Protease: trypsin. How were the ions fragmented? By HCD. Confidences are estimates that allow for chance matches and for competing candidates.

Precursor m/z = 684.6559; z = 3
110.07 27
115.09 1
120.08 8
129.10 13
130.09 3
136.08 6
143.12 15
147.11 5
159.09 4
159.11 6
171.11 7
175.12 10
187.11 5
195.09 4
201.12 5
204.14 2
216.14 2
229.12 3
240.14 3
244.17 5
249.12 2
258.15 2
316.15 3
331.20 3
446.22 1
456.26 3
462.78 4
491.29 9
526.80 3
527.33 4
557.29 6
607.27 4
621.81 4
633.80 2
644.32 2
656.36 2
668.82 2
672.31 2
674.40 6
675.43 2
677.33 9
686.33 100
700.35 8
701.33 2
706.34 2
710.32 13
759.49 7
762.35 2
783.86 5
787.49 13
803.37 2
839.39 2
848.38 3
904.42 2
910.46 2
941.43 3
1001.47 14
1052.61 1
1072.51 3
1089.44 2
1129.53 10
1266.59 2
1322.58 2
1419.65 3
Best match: AVSVEFPSSSATDRGDDSPK
Probability: 99%
Precursor error: +0.7 ppm
Matched intensity: 25%
Cleavages seen: 10 of 19
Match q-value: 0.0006
Specificity: one end was not made by the enzyme
Fragment matches: 143.12 is a2, 710.32 is y14(2+), 129.10 is y1-H2O, 120.08 is immonium F, 171.11 is b2, 783.86 is y15(2+), 147.11 is y1, 244.17 is y2, 240.14 is b3-H2O, 316.15 is internal SVE, 331.20 is y3, 848.38 is y16(2+), 1419.65 is y14, 130.09 is y1-NH3, 941.43 is y18(2+), 258.15 is b3, 701.33 is y14-H2O(2+), 1322.58 is y13, 446.22 is y4